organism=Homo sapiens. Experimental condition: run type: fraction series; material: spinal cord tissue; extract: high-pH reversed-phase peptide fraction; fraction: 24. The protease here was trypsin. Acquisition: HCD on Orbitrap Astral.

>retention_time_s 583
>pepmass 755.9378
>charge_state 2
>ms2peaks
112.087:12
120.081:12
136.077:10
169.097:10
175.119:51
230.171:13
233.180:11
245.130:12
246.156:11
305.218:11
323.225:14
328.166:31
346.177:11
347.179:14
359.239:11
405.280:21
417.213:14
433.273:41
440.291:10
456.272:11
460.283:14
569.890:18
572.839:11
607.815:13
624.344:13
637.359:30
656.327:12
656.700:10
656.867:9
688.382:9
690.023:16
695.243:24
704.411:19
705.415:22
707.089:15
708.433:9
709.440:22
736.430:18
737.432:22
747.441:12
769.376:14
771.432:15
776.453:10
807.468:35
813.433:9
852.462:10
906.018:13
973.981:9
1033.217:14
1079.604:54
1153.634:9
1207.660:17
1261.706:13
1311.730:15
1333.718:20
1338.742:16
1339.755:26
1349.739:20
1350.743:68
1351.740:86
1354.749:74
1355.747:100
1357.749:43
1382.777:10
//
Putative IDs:
#1 (tmtpro)-QFGVAPFTIAR (0.99)
Calculated monoisotopic mass: 1509.8628 Da | Bond coverage: 8 of 10 | From protein: Collagen alpha-3(VI) chain (COL6A3, P12111) | Location: 1361-1371 | Measured neutral mass: 1509.861 Da | Residues the ladder does not order: F2-G3, P6-F7
Annotation:
- y1, 175.119
- b1, 433.273
- b5, 807.468
- b3, 637.359
- a1, 405.280
- y6, 704.411
- b4, 736.430
- y4, 460.283
- F immonium, 120.081
- R-NH3 immonium, 112.087
- y3, 359.239
- y2, 246.156
- a4, 708.433